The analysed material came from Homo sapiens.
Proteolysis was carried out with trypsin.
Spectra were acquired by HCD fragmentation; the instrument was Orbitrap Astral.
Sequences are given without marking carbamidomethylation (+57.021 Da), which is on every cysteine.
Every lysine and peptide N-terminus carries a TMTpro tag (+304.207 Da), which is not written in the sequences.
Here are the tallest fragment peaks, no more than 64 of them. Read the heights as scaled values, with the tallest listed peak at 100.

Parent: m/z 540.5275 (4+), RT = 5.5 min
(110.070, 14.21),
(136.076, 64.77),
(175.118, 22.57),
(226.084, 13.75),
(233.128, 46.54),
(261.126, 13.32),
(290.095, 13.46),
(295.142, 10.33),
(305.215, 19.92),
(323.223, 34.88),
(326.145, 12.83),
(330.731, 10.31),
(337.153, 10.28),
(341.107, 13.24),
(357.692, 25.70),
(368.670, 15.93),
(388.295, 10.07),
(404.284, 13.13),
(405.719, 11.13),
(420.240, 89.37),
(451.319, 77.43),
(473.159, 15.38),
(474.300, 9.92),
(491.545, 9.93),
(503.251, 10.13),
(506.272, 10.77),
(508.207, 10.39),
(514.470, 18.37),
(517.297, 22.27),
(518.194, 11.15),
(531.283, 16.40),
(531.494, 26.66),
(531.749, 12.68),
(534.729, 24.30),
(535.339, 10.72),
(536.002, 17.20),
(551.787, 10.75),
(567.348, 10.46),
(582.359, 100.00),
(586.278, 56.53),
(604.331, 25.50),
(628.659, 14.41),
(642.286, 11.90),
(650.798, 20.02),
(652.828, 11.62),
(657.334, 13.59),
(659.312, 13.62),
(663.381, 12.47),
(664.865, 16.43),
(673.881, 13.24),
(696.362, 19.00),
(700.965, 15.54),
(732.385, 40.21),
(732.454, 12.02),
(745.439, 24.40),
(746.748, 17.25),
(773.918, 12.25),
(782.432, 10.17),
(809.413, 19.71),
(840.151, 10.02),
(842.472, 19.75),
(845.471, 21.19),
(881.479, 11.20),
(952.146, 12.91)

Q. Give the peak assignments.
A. 451.319 is y1, 582.359 is y2, 745.439 is y3, 842.472 is y4, 420.240 is b1, 517.297 is b2, 604.331 is b3, 732.385 is b4, 845.471 is b5, 136.076 is immonium Y, 305.215 is whole tag

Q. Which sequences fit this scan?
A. DPSQIDNNEPYMK
Match confidence: firm, 99%

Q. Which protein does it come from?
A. Eukaryotic translation initiation factor 3 subunit I (EIF3I, Q13347), residues 129 to 141.

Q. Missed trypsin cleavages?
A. None.

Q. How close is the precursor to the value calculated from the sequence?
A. The mass error is -2.4 ppm, as the calculated m/z is 540.5288.

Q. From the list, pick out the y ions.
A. y1, y2, y3 and y4.